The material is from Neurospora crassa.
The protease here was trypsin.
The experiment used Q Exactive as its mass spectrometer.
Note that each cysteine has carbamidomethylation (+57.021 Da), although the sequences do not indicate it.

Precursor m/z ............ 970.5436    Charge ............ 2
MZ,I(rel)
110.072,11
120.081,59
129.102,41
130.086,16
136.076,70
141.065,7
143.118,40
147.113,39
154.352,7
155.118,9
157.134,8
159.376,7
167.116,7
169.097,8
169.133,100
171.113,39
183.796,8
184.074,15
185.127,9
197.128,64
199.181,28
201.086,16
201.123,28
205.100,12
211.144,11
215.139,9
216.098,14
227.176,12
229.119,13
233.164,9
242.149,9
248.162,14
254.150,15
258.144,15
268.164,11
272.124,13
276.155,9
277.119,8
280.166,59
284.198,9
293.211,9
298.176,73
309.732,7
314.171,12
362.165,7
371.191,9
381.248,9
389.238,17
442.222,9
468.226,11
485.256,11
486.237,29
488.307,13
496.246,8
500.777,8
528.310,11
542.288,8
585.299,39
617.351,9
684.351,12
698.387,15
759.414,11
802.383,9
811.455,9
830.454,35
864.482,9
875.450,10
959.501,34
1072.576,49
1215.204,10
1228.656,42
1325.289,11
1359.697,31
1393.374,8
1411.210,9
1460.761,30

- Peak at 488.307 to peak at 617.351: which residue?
  Observed 129.044, residue mass 129.043, matched to glutamate (E).

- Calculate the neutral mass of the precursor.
  Result 1939.073 Da; calc: (m/z − 1.00728) × 2.

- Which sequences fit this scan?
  {"GLLPVTMGVIEAAAEVLEK": "99%"}

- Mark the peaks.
  298.176	int. PVT
280.166	int. PVT-H2O
1072.576	y10
1228.656	y12
129.102	y1-H2O
143.118	a2
147.113	y1
171.113	b2
830.454	y8
959.501	y9
1359.697	y13
1460.761	y14
486.237	int. PVTMG
389.238	y3
130.086	y1-NH3
258.144	y2-H2O
488.307	y4
272.124	int. EAA
314.171	int. IEA
759.414	y7
284.198	b3
276.155	y2
371.191	int. AAEV
381.248	b4
617.351	y5

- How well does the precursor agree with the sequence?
  Theory gives m/z 970.5423; the error is then +1.4 ppm.

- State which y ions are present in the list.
  y1, y2, y3, y4, y5, y7, y8, y9, y10, y12, y13 and y14.

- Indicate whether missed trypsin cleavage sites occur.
  None present.

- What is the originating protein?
  Ubiquitin-like 1-activating enzyme E1A (NCU09006, U9W3H6), residues 382 to 400.